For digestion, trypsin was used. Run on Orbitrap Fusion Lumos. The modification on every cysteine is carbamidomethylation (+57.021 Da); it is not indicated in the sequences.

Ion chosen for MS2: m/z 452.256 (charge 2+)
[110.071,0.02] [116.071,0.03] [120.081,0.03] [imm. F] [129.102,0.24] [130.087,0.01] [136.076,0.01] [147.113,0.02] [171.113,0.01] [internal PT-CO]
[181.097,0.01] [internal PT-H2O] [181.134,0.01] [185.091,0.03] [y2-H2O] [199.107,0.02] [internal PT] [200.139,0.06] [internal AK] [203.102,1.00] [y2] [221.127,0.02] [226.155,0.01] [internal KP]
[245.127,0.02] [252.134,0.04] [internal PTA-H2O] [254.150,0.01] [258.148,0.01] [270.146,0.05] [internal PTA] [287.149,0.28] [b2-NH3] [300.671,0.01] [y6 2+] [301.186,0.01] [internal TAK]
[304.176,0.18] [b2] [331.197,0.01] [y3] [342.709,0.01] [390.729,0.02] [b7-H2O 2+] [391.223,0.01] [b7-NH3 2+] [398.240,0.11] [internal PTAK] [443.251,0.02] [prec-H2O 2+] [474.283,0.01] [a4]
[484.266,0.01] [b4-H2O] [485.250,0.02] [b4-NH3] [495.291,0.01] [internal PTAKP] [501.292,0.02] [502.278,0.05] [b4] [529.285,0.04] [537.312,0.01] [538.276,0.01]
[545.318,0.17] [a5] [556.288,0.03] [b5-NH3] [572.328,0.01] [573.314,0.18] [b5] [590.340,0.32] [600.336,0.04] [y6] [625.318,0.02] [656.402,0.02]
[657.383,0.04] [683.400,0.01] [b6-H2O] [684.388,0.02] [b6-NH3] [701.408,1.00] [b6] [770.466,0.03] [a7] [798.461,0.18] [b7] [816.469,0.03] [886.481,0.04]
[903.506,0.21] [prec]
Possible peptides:
1. FRPTAKPS (prob. 0.98)
Mods: none
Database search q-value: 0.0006
Measured neutral mass: 902.497 Da
Order not fixed by the main ion series: F1-R2, P3-T4